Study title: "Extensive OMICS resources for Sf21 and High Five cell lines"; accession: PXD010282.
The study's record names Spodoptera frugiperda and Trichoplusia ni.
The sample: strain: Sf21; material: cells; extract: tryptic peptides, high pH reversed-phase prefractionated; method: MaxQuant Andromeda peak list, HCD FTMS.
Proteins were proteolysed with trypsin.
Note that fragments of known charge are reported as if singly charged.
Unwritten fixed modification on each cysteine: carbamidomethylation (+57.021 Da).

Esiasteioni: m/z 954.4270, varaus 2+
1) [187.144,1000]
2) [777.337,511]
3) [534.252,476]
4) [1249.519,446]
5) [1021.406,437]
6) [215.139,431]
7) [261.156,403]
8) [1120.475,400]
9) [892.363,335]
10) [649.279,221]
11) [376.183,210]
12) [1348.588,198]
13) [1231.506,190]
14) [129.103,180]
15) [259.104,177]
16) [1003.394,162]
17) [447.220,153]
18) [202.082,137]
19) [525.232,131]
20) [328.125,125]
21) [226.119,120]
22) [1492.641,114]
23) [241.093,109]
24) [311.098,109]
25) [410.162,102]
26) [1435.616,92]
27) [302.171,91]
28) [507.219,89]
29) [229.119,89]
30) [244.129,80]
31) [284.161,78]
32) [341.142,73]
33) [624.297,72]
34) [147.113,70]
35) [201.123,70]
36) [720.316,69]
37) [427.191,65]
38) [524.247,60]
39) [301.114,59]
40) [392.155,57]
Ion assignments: 147.113 is y1 +K; 261.156 is y2 +N; 376.183 is y3 +D; 447.220 is y4 +A; 534.252 is y5 +S; 649.279 is y6 +D; 720.316 is y7 +A; 777.337 is y8 +G; 892.363 is y9 +D; 1021.406 is y10 +E; 1120.475 is y11 +V; 1249.519 is y12 +E; 1348.588 is y13 +V; 1435.616 is y14 +S; 1492.641 is y15 +G; 215.139 is b2 +TL; 302.171 is b3 +S; 129.103 is y1-H2O; 244.129 is y2-NH3; 1003.394 is y10-H2O; 1231.506 is y12-H2O; 284.161 is b3-H2O; 187.144 is a2; 201.123 is internal LS; 202.082 is internal SN; 229.119 is internal VE; 241.093 is internal SNG-H2O; 259.104 is internal SNG; 301.114 is internal ADN
Shortlist:
#1 TLSNGSVEVEDGADSADNK (very high)
Mods: none
Monoisotopic mass: 1906.8392 Da
Mass error: +0.1 ppm
Matched intensity: 87%
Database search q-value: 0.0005
Source protein: Axoneme-associated protein mst101(2)-like (LOC118274221, A0A9R0F5F4)
Residues: 121-139
Taxon: Spodoptera frugiperda
Observed mass: 1906.839 Da